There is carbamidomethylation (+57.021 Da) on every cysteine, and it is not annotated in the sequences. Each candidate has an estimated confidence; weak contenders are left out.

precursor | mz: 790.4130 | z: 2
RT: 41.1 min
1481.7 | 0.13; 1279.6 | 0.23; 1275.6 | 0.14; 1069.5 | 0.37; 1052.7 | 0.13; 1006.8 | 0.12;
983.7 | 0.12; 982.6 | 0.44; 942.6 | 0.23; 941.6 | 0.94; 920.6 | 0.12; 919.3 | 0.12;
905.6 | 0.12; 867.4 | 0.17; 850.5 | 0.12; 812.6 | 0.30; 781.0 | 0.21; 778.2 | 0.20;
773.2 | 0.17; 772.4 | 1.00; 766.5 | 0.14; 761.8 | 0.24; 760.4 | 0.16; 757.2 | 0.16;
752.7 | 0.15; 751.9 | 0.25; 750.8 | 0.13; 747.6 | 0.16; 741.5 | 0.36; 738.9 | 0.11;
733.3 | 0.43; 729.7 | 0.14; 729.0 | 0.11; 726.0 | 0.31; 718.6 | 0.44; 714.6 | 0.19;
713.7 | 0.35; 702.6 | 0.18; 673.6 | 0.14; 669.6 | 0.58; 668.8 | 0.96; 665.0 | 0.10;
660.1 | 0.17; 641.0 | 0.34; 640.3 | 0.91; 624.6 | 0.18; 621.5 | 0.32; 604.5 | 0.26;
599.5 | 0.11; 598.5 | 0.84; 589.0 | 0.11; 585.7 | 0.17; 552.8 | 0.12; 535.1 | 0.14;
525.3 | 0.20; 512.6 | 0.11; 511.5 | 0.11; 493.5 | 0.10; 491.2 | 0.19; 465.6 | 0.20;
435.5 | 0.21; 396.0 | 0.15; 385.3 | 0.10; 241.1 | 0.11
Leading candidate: SGVGPLQEVDYFIR
How sure: confident
Modifications: none | Formula: C72H110N18O22 | Error: +4.6 ppm | Explained intensity: 41% | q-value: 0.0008 | Source protein: Uncharacterized protein (Tb09.211.4630, Q38D45) | Position in protein: 172-185 | Protein's organism: Trypanosoma brucei
Explained peaks: 668.8 = y11 2+, 941.6 = y7, 640.3 = y10 2+, 598.5 = y4, 982.6 = b10, 718.6 = y12 2+, 1069.5 = y8, 621.5 = b7-H2O, 812.6 = y6, 942.6 = y7 iso1, 435.5 = y3, 1052.7 = y8-NH3, 850.5 = b9-NH3, 983.7 = b10 iso1, 511.5 = b6, 599.5 = y4 iso1, 493.5 = b6-H2O

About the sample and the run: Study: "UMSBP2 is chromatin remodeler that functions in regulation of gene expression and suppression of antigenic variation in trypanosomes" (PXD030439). The sample under study is from Trypanosoma brucei. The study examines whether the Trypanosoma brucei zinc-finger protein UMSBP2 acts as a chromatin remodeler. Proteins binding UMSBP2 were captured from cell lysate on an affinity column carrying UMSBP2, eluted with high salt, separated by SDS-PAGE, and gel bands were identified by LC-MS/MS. Conditions of this sample: material: cell lysate; treatment: affinity pull-down with TbUMSBP2 bait; extract: high-salt eluate, SDS-PAGE gel band, tryptic digest. Digestion of the proteins employed trypsin. MS instrument: LTQ Orbitrap | fragmentation: CID. The fragment scans are low resolution (about ±0.5 m/z).